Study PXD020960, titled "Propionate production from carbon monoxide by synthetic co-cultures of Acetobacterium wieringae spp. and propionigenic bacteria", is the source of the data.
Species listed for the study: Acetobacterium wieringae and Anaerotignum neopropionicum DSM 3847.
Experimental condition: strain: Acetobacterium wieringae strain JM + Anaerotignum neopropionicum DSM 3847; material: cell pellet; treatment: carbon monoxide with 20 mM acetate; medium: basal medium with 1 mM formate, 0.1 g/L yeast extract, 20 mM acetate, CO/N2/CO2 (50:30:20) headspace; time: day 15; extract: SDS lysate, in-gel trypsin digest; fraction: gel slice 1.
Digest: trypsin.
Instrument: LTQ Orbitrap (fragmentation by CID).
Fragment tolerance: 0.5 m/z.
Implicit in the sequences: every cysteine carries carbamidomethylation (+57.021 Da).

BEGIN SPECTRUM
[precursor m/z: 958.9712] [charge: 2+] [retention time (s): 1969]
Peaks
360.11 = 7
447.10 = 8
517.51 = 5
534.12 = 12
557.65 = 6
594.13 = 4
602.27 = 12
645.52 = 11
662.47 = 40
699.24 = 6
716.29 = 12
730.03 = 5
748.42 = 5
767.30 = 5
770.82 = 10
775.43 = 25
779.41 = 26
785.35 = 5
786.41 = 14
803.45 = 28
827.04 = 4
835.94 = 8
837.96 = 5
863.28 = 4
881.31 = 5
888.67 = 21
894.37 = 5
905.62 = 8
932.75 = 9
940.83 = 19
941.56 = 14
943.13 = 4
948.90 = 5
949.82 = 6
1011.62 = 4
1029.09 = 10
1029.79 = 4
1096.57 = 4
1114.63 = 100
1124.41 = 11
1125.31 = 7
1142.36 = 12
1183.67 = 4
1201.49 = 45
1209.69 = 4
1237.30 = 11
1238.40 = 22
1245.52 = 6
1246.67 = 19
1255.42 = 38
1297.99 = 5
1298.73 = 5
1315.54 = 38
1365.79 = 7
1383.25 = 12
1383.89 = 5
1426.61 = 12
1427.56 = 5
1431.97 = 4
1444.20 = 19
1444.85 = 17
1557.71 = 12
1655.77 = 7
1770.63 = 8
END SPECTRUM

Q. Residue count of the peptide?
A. Peptide length = 17 residues.

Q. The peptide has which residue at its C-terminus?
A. K, that is, lysine.

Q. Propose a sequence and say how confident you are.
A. DMIIENSPELIQSNADK, probability 99%

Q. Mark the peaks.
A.
y(10)	1114.63
y(11)	1201.49
y(6)	662.47
b(11)	1255.42
y(12)	1315.54
b(7)	803.45
y(14)++	779.41
y(7)	775.43
b(11)-NH3	1238.40
y(8)	888.67
y(13)	1444.85
b(7)-NH3	786.41
b(10)	1142.36
y(5)	534.12
y(14)	1557.71
y(13)-H2O	1426.61
b(6)	716.29
b(5)	602.27
b(10)-H2O	1124.41
b(16)	1770.63
y(15)++	835.94
y(4)	447.10
b(10)-H2O iso1	1125.31
b(12)-H2O	1365.79
b(15)	1655.77
b(3)	360.11
prec-H2O++	949.82
b(6)-NH3	699.24
y(10)++	557.65
b(7)-H2O	785.35
y(15)-H2O++	827.04
y(10)-H2O	1096.57
y(11)-H2O	1183.67